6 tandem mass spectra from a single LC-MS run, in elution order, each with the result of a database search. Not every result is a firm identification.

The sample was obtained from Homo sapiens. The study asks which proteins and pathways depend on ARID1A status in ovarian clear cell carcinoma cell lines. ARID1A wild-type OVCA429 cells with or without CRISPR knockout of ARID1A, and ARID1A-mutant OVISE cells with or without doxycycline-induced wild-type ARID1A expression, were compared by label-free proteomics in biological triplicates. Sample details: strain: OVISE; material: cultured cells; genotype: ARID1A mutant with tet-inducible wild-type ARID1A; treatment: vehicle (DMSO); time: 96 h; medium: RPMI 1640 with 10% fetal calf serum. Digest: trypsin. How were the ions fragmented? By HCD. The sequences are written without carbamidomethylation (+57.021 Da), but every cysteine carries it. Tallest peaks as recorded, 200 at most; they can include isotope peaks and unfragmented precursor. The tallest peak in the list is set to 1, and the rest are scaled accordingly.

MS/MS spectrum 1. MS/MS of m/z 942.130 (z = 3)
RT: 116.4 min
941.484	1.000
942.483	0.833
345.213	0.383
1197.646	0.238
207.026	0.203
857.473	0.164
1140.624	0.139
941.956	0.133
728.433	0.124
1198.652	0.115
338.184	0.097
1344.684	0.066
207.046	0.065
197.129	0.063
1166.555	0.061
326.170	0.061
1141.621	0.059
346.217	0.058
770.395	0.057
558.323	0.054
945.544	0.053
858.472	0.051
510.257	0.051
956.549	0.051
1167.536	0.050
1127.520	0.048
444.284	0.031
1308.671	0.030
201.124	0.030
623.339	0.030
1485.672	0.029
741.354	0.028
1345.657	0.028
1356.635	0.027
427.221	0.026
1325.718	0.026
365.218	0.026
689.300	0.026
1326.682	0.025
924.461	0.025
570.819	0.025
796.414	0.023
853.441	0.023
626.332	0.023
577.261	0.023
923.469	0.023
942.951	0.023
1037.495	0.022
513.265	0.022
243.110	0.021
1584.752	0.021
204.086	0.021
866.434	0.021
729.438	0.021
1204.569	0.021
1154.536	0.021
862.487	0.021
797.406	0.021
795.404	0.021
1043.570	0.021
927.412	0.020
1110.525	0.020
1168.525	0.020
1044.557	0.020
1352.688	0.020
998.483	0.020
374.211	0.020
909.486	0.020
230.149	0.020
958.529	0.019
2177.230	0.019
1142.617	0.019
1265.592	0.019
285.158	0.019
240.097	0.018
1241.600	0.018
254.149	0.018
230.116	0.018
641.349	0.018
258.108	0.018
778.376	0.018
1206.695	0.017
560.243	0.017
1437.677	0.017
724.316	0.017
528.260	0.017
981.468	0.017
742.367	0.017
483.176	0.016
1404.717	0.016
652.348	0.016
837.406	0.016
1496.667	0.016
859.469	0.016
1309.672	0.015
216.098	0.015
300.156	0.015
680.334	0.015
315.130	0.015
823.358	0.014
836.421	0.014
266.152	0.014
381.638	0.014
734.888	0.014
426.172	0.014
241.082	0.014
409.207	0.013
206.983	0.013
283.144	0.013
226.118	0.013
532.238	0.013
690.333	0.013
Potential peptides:
- PVETTLENNEGGQEQGPSVEGLNVPTK at M+1 (strong, 90%)
Intensity explained: 39%
Matched peaks:
197.129 → b2+
230.116 → int. QE-CO
230.149 → y2-H2O+
240.097 → int. QE-H2O
243.110 → int. GGQ
258.108 → int. QE
285.158 → int. GLN
300.156 → int. EGL
315.130 → int. GQE
326.170 → b3+
345.213 → y3+
346.217 → y3+ 13C
409.207 → b4-H2O+
427.221 → b4+
444.284 → y4+
510.257 → b5-H2O+
528.260 → b5+
558.323 → y5+
570.819 → y11++
623.339 → b6-H2O+
641.349 → b6+
728.433 → y7+
729.438 → y7+ 13C
770.395 → b7+
857.473 → y8+
858.472 → y8+ 13C
859.469 → y8+ 13C2
866.434 → b8-H2O+
956.549 → y9+
981.468 → b9-NH3+
998.483 → b9+
1043.570 → y10+
1127.520 → b10+
1140.624 → y11+
1141.621 → y11+ 13C
1142.617 → y11+ 13C2
1166.555 → b11-H2O+
1167.536 → b11-NH3+
1197.646 → y12+
1198.652 → y12+ 13C
1308.671 → y13-NH3+
1309.672 → y13-NH3+ 13C
1325.718 → y13+

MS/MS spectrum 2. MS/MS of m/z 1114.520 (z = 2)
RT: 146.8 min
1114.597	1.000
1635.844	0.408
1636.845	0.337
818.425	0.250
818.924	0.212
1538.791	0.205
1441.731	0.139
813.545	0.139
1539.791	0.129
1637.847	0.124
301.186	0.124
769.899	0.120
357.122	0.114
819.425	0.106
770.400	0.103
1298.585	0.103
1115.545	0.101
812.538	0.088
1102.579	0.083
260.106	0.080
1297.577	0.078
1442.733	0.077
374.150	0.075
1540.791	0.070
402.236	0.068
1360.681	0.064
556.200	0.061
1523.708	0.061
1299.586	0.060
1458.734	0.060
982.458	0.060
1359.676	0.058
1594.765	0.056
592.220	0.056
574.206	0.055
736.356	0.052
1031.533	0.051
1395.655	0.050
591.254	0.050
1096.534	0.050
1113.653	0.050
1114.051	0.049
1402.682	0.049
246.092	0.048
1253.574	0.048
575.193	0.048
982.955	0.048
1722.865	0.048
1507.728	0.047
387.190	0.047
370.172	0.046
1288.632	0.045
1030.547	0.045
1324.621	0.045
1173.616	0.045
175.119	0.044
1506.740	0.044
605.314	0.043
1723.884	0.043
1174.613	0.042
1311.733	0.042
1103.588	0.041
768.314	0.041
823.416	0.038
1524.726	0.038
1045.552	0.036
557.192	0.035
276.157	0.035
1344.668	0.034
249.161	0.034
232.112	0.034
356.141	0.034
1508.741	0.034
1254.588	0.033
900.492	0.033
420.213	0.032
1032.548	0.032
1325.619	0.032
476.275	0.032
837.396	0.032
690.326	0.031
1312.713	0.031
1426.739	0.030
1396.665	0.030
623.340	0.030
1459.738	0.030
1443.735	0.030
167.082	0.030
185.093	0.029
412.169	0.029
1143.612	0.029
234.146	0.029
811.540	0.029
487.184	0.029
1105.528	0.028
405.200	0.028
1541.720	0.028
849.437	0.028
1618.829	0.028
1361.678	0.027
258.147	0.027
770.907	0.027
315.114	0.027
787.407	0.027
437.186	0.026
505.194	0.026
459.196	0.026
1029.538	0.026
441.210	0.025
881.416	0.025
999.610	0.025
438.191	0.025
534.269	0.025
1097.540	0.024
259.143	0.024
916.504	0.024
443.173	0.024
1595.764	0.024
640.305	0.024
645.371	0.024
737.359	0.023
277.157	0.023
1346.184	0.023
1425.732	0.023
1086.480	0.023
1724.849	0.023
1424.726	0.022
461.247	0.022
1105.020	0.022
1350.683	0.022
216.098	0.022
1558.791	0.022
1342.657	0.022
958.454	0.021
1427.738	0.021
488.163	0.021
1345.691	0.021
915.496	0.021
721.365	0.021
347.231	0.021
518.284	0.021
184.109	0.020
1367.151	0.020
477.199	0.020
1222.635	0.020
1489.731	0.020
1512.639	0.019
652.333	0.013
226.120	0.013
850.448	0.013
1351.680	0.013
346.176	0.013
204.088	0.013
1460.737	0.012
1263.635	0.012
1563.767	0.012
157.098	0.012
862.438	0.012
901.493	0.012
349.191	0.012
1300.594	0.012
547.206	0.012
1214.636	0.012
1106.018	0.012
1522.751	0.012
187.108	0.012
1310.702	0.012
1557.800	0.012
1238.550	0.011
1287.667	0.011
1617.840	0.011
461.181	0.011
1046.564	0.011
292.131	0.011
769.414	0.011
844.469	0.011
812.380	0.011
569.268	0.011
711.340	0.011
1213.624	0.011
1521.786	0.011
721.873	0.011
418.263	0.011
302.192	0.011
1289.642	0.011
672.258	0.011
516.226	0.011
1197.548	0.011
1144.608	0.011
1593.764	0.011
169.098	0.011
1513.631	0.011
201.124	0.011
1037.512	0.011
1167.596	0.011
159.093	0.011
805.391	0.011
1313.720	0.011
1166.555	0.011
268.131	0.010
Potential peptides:
- QMNMSPPPGNAGPVIMSIEEK at M+1 (strong, 90%)
Intensity explained: 44%
Matched peaks:
157.098 → int. SP-CO
167.082 → int. SP-H2O
185.093 → int. SP
201.124 → int. SI
226.120 → int. AGP
232.112 → a2+
246.092 → int. MN
258.147 → y2-H2O+
260.106 → b2+
276.157 → y2+
356.141 → b3-H2O+
357.122 → b3-NH3+
374.150 → b3+
387.190 → y3-H2O+
405.200 → y3+
487.184 → b4-H2O+
488.163 → b4-NH3+
505.194 → b4+
518.284 → y4+
534.269 → int. PPPGNA
574.206 → b5-H2O+
575.193 → b5-NH3+
592.220 → b5+
605.314 → y5+
672.258 → b6-NH3+
721.365 → y14++
736.356 → y6+
737.359 → y6+ 13C
768.314 → b7-H2O+
769.899 → y15++
770.400 → y15++ 13C
770.907 → y15++ 13C2
818.425 → y16++
818.924 → y16++ 13C
819.425 → y16++ 13C2
849.437 → y7+
850.448 → y7+ 13C
1045.552 → y9+
1046.564 → y9+ 13C
1102.579 → y10+
1103.588 → y10+ 13C
1105.020 → p-H2O++
1105.528 → p-H2O++ 13C
1173.616 → y11+
1174.613 → y11+ 13C
1287.667 → y12+
1344.668 → y13+
1424.726 → y14-NH3+
1425.732 → y14-NH3+ 13C
1426.739 → y14-NH3+ 13C2
1427.738 → y14-NH3+ 13C3
1441.731 → y14+
1442.733 → y14+ 13C
1443.735 → y14+ 13C2
1538.791 → y15+
1539.791 → y15+ 13C
1540.791 → y15+ 13C2
1617.840 → y16-H2O+
1618.829 → y16-NH3+
1635.844 → y16+
1636.845 → y16+ 13C
1637.847 → y16+ 13C2
1722.865 → y17+

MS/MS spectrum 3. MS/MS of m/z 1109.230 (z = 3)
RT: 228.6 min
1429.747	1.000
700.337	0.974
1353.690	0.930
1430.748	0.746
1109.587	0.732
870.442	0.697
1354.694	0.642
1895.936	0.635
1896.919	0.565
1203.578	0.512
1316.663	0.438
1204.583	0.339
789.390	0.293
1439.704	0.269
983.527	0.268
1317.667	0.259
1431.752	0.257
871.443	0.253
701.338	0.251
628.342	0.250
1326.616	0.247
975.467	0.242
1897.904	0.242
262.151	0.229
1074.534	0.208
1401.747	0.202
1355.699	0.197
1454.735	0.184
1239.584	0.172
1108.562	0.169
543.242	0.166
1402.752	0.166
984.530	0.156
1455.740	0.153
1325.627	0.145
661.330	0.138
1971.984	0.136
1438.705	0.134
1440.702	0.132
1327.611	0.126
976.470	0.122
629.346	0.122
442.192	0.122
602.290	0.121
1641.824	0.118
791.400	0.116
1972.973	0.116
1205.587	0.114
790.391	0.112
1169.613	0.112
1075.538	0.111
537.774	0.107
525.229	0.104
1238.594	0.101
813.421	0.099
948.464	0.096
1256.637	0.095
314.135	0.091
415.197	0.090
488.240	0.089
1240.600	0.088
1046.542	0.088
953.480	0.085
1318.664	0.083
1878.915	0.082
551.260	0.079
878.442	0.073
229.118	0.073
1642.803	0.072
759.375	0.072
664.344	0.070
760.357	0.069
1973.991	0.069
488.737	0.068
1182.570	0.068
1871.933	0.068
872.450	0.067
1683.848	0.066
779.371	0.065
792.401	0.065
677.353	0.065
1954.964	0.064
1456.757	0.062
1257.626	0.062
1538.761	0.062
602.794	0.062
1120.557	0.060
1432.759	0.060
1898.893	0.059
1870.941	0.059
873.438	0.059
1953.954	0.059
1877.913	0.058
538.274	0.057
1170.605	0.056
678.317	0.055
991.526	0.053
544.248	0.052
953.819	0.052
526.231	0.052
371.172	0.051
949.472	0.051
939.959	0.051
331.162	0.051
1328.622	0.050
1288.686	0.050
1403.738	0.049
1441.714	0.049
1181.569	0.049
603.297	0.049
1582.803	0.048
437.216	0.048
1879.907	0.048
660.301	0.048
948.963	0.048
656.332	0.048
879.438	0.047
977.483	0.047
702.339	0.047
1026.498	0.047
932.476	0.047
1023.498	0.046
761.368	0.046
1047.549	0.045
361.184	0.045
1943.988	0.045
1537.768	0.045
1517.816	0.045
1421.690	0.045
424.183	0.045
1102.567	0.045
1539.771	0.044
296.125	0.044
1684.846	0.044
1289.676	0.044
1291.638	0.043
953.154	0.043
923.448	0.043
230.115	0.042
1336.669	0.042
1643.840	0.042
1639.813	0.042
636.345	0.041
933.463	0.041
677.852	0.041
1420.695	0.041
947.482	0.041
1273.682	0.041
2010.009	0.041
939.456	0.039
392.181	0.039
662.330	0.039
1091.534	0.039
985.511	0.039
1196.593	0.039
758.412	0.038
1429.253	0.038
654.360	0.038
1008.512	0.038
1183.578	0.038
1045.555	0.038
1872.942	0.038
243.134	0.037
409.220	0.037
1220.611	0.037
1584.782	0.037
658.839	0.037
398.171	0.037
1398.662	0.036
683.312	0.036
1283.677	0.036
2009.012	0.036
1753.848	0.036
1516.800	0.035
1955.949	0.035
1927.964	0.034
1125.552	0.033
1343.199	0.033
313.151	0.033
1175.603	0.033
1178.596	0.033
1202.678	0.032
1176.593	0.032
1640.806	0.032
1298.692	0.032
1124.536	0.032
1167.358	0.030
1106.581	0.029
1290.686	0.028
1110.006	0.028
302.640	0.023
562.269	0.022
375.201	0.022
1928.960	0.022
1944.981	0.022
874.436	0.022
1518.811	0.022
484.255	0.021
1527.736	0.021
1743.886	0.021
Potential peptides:
- REEFVQWVELLPDTQTPSWLGLPNNAER at M+1 (strong, 90%)
Intensity explained: 65%
Matched peaks:
229.118 → int. VE
230.115 → int. TQ
243.134 → int. EL
296.125 → int. PDT-H2O
313.151 → int. TQT-H2O
314.135 → int. PDT
331.162 → int. TQT
371.172 → int. PSW
375.201 → y3+
398.171 → b3-NH3+
415.197 → b3+
442.192 → int. PDTQ
484.255 → int. PSWL
488.240 → b7++
488.737 → b7++ 13C
537.774 → b8++
538.274 → b8++ 13C
543.242 → int. PDTQT
544.248 → int. PDTQT 13C
602.290 → b9++
602.794 → b9++ 13C
603.297 → b9++ 13C2
654.360 → int. PSWLGL
658.839 → b10++
661.330 → b5+
662.330 → b5+ 13C
677.353 → y12++
677.852 → y12++ 13C
683.312 → y6-NH3+
700.337 → y6+
701.338 → y6+ 13C
702.339 → y6+ 13C2
789.390 → b6+
790.391 → b6+ 13C
813.421 → y7+
870.442 → y8+
871.443 → y8+ 13C
872.450 → y8+ 13C2
939.456 → y17-H2O++
939.959 → y17-NH3++
948.464 → y17++
948.963 → y17++ 13C
949.472 → y17++ 13C2
975.467 → b7+
976.470 → b7+ 13C
983.527 → y9+
984.530 → y9+ 13C
1026.498 → b17-NH3++
1046.542 → a8+
1047.549 → a8+ 13C
1074.534 → b8+
1075.538 → b8+ 13C
1169.613 → y10+
1175.603 → y21++
1203.578 → b9+
1204.583 → b9+ 13C
1205.587 → b9+ 13C2
1256.637 → y11+
1316.663 → b10+
1317.667 → b10+ 13C
1318.664 → b10+ 13C2
1336.669 → y12-NH3+
1353.690 → y12+
1354.694 → y12+ 13C
1355.699 → y12+ 13C2
1401.747 → a11+
1402.752 → a11+ 13C
1429.747 → b11+
1430.748 → b11+ 13C
1431.752 → b11+ 13C2
1432.759 → b11+ 13C3
1454.735 → y13+
1455.740 → y13+ 13C
1582.803 → y14+
1584.782 → y27++
1641.824 → b13+
1683.848 → y15+
1684.846 → y15+ 13C
1870.941 → b15+
1871.933 → b15+ 13C
1872.942 → b15+ 13C2
1877.913 → y17-H2O+
1878.915 → y17-NH3+
1879.907 → y17-NH3+ 13C
1895.936 → y17+
1943.988 → a16+
1944.981 → a16+ 13C
1953.954 → b16-H2O+
1954.964 → b16-H2O+ 13C
1971.984 → b16+
1972.973 → b16+ 13C
1973.991 → b16+ 13C2
2009.012 → y18+
2010.009 → y18+ 13C

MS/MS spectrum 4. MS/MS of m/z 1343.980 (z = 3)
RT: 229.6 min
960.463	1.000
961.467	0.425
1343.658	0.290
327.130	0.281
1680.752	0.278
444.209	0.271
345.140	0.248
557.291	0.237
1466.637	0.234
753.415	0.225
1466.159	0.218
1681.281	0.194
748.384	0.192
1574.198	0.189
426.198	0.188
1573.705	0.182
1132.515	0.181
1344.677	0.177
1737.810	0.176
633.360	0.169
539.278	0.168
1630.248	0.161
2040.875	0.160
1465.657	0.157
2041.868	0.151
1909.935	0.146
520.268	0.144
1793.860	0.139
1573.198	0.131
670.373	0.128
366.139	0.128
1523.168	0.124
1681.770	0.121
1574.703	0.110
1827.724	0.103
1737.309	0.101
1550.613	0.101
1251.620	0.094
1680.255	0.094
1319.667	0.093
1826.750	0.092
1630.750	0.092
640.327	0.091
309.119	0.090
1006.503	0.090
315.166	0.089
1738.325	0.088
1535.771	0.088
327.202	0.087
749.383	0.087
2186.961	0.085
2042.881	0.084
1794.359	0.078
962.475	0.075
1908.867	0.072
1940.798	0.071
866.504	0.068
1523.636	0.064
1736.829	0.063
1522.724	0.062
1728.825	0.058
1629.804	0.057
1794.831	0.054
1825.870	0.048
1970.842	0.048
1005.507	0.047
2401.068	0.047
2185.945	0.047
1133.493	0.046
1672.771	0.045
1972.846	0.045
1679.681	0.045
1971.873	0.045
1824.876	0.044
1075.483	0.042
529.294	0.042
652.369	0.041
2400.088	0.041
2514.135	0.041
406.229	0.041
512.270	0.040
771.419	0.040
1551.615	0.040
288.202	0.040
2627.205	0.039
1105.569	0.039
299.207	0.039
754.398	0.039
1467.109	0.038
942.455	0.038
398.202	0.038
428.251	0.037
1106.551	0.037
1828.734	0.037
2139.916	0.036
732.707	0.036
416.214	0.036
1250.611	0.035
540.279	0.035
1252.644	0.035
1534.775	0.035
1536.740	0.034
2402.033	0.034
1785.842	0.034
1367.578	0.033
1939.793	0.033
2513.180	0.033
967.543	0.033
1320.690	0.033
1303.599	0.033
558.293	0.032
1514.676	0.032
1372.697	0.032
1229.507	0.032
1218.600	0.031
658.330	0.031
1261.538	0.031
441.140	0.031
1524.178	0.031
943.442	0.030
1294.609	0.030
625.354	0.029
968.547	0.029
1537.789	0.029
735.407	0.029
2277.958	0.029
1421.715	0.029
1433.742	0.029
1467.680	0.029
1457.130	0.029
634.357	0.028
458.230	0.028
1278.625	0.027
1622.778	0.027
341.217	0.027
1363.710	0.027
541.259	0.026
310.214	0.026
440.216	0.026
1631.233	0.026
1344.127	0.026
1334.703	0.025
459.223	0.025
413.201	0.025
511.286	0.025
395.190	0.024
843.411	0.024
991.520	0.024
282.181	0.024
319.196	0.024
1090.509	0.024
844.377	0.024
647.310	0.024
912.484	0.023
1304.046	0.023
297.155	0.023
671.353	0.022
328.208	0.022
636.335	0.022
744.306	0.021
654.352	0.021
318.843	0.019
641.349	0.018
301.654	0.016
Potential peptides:
- ESQVLLTLTN[+0.9840]PVENLTHVTLFECEEGDPDDINSTAK (moderate, 80%)
- ESQVLLTLTNPVEN[+0.9840]LTHVTLFECEEGDPDDINSTAK (very weak, 15%)
Same sequence; the site is what is uncertain.
Matched peaks (first sequence):
297.155 → int. SQV-H2O
315.166 → int. SQV
319.196 → y3+
327.130 → b3-H2O+
341.217 → int. QVL
345.140 → b3+
406.229 → y4+
413.201 → int. TN[+0.9840]PV
416.214 → a4+
426.198 → b4-H2O+
428.251 → int. SQVL
440.216 → int. PVEN
444.209 → b4+
520.268 → y5+
529.294 → a5+
539.278 → b5-H2O+
540.279 → b5-H2O+ 13C
557.291 → b5+
558.293 → b5+ 13C
633.360 → y6+
652.369 → b6-H2O+
670.373 → b6+
748.384 → y7+
749.383 → y7+ 13C
753.415 → b7-H2O+
754.398 → b7-NH3+
771.419 → b7+
866.504 → b8-H2O+
942.455 → y9-H2O+
943.442 → y9-NH3+
960.463 → y9+
961.467 → y9+ 13C
962.475 → y9+ 13C2
967.543 → b9-H2O+
968.547 → b9-H2O+ 13C
1075.483 → y10+
1132.515 → y11+
1261.538 → y12+
1320.690 → b23++
1457.130 → y26-NH3++
1465.657 → y26++
1466.159 → y26++ 13C
1514.676 → y27-NH3++
1523.168 → y27++
1550.613 → y14+
1551.615 → y14+ 13C
1630.248 → y29++
1630.750 → y29++ 13C
1679.681 → y15+
1680.752 → y30++
1728.825 → y31-NH3++
1737.309 → y31++
1737.810 → y31++ 13C
1738.325 → y31++ 13C2
1793.860 → y32++
1794.359 → y32++ 13C
1826.750 → y16+
1939.793 → y17+
1940.798 → y17+ 13C
2040.875 → y18+
2041.868 → y18+ 13C
2042.881 → y18+ 13C2
2139.916 → y19+

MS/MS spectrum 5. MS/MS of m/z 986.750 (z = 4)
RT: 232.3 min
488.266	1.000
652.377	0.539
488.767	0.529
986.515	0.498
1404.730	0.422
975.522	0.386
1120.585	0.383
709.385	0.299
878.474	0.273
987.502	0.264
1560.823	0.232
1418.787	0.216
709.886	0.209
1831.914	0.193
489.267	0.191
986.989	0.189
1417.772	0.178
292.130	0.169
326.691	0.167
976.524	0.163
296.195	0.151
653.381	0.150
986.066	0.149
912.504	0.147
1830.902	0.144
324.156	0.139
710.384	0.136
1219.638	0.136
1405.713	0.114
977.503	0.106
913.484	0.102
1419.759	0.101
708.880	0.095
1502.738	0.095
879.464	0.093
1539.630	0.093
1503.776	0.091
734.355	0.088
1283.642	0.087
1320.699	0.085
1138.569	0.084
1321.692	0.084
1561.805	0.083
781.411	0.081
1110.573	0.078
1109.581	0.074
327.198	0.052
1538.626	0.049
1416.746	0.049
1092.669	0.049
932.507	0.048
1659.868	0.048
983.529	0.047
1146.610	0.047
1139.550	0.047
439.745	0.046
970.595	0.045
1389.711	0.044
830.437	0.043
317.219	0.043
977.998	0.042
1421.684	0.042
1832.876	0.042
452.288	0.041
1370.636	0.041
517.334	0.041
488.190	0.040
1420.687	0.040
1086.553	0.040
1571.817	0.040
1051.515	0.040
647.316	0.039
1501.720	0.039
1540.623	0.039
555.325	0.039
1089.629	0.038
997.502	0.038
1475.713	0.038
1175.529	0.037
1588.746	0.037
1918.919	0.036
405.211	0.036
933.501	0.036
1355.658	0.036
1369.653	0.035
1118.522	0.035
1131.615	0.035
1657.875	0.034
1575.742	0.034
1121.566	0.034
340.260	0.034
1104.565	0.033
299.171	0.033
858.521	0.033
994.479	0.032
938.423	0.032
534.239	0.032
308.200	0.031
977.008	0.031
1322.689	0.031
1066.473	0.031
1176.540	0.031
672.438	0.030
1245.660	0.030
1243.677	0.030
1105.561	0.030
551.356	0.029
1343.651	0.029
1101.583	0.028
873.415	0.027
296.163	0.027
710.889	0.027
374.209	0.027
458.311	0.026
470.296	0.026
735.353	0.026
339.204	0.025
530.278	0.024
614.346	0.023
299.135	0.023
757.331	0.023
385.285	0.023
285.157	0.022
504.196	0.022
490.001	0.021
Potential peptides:
- YQLPIYCLSPPVN[+0.9840]LLLEHTEEESLEPPEPPPSVR (moderate, 75%)
- YQLPIYCLSPPVNLLLEHTEEESLEPPEPPPSVR at M+1 (very weak, 15%)
A deamidated peptide is hard to tell from a heavier isotope of the unmodified one.
Matched peaks (first sequence):
292.130 → b2+
324.156 → int. EPP
326.691 → y6++
339.204 → int. QLP
340.260 → int. LLL
374.209 → int. PIY
405.211 → b3+
439.745 → y8++
452.288 → int. QLPI
488.266 → y9++
488.767 → y9++ 13C
489.267 → y9++ 13C2
534.239 → int. PIYC
555.325 → y5+
652.377 → y6+
653.381 → y6+ 13C
734.355 → int. PIYCLS
735.353 → int. PIYCLS 13C
781.411 → y7+
878.474 → y8+
975.522 → y9+
976.524 → y9+ 13C
1051.515 → b8+
1086.553 → y10-H2O+
1104.565 → y10+
1105.561 → y10+ 13C
1138.569 → b9+
1355.658 → b23-NH3++
1420.687 → b24++
1503.776 → y27++
1659.868 → b14+

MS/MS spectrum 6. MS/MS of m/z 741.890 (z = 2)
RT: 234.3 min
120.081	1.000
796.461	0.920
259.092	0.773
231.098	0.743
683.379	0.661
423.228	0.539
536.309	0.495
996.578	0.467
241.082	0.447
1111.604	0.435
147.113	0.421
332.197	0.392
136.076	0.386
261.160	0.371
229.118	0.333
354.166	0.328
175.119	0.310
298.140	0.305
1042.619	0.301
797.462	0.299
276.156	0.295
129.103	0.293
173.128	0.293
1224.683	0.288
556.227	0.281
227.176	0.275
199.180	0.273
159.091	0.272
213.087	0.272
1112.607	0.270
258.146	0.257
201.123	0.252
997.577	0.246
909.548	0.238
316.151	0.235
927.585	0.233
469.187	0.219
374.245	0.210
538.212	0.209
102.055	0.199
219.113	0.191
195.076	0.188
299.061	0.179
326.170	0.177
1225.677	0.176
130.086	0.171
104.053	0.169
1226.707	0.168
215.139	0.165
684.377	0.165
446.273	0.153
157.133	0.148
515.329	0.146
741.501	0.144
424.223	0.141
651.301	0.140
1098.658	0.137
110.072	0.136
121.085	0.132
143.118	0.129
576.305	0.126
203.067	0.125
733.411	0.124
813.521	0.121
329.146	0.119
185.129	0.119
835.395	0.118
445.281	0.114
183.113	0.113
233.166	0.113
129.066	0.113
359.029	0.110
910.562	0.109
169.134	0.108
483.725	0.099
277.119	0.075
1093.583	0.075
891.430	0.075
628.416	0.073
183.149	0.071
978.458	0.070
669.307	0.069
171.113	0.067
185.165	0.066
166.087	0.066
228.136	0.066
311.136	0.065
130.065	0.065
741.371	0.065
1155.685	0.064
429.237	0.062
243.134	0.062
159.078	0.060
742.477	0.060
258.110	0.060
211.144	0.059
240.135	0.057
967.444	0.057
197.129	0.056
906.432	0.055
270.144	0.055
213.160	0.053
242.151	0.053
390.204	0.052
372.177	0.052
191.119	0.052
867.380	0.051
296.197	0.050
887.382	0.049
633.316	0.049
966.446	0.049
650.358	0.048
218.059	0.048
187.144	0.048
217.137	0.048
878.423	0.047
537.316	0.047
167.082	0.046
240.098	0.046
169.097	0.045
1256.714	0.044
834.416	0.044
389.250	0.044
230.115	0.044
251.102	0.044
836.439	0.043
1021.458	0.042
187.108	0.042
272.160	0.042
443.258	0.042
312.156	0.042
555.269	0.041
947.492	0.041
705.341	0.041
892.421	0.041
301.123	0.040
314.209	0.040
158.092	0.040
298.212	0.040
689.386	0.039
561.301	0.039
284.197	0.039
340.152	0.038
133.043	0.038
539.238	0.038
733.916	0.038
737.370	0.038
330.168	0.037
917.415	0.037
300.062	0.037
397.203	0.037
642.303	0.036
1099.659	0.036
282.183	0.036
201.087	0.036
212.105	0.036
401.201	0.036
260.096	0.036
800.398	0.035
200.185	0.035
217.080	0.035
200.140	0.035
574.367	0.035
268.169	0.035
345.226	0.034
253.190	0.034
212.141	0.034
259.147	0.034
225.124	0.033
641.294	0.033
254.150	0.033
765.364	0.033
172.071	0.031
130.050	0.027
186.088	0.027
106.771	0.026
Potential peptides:
- EELDSILFLFEK (very strong, 99%)
Intensity explained: 59%
Matched peaks:
102.055 → a1+
120.081 → imm. F
121.085 → imm. F 13C
129.103 → y1-H2O+
130.086 → y1-NH3+
147.113 → y1+
173.128 → int. SI-CO
183.113 → int. SI-H2O
199.180 → int. IL-CO
200.185 → int. IL-CO 13C
201.123 → int. SI
203.067 → int. DS
215.139 → int. EL-CO
225.124 → int. EL-H2O
227.176 → int. IL
229.118 → int. LD
231.098 → a2+
233.166 → int. LF-CO
241.082 → b2-H2O+
243.134 → int. EL
258.146 → y2-H2O+
259.092 → b2+
259.147 → y2-H2O+ 13C
260.096 → b2+ 13C
261.160 → int. LF
276.156 → y2+
277.119 → int. FE
296.197 → int. SIL-H2O
298.140 → int. LDS-H2O
314.209 → int. SIL
316.151 → int. LDS
354.166 → b3-H2O+
372.177 → b3+
374.245 → int. ILF
390.204 → int. LFE
423.228 → y3+
429.237 → int. LDSI
446.273 → y7-H2O++
536.309 → y4+
537.316 → y4+ 13C
556.227 → b5-H2O+
669.307 → b6-H2O+
683.379 → y5+
684.377 → y5+ 13C
796.461 → y6+
797.462 → y6+ 13C
800.398 → b7+
909.548 → y7+
996.578 → y8+
997.577 → y8+ 13C
1111.604 → y9+
1112.607 → y9+ 13C
1224.683 → y10+
1225.677 → y10+ 13C